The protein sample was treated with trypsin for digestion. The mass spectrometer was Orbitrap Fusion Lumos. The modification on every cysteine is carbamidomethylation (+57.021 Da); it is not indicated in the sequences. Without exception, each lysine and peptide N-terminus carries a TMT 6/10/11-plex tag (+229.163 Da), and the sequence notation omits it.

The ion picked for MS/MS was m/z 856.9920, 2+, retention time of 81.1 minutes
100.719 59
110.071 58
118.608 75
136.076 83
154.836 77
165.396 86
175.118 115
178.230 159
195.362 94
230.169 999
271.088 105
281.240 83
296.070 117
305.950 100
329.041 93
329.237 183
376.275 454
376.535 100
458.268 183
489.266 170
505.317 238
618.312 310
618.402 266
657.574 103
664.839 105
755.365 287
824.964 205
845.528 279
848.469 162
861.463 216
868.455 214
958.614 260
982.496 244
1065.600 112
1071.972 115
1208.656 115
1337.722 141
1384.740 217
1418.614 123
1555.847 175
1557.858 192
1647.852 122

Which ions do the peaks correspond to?
110.071 (imm H), 230.169 (whole tag), 329.237 (b1), 376.275 (y1), 489.266 (b2), 505.317 (y2), 618.312 (b3), 618.402 (y3), 755.365 (b4), 845.528 (y5), 848.469 (precursor-NH3(2+)), 868.455 (b5), 958.614 (y6), 982.496 (b6), 1208.656 (b8), 1337.722 (b9), 1384.740 (y9)

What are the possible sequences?
VCEHLNLLEK, secure, 99%

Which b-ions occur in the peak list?
b1, b2, b3, b4, b5, b6, b8 and b9.